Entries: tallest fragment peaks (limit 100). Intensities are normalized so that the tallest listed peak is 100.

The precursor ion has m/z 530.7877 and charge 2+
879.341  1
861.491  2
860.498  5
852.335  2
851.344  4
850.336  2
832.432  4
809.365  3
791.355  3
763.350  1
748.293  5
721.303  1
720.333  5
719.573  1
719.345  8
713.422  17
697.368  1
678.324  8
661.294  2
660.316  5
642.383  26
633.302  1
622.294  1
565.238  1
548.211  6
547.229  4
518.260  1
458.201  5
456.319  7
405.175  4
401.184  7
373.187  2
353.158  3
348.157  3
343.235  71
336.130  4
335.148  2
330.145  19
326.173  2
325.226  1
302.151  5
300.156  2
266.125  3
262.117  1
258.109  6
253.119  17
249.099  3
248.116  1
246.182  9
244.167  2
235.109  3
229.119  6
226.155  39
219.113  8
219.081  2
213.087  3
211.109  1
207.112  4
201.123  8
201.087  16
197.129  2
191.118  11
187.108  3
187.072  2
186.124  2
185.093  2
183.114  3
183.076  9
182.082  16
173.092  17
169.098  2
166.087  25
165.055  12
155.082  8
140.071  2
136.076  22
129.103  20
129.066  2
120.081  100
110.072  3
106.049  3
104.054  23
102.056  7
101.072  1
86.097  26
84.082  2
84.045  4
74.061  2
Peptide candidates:
1) EAFAGEIPKV (99%)
Calculated monoisotopic mass: 1059.5601 Da | Error: +0.7 ppm | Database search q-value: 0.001 | Protein: AP-2 complex subunit alpha-2 (AP2A2, O94973) | Stretches of unproven order: E1-A2, G5-E6, K9-V10
Peak assignments: 84.045 [Imm-E-H2O], 84.082 [Imm-K-NH3], 86.097 [Imm-L/I], 101.072 [int AG-CO], 102.056 [a1], 120.081 [Imm-F], 129.066 [int AG], 173.092 [a2], 183.076 [b2-H2O], 187.072 [int GE], 191.118 [int AF-CO], 201.087 [b2], 219.113 [int AF], 226.155 [int PK], 246.182 [y2], 258.109 [int AGE], 300.156 [int GEI], 325.226 [y3-H2O], 330.145 [b3-H2O], 343.235 [y3], 348.157 [b3], 401.184 [b4-H2O], 405.175 [int FAGE], 456.319 [y4], 458.201 [b5-H2O], 642.383 [y6], 713.422 [y7], 860.498 [y8]

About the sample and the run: This one is from Homo sapiens. Experimental condition: extract: MHC class I immunoprecipitated peptides. The experiment did not involve protease digestion of the sample. Spectra were acquired on orbitrap.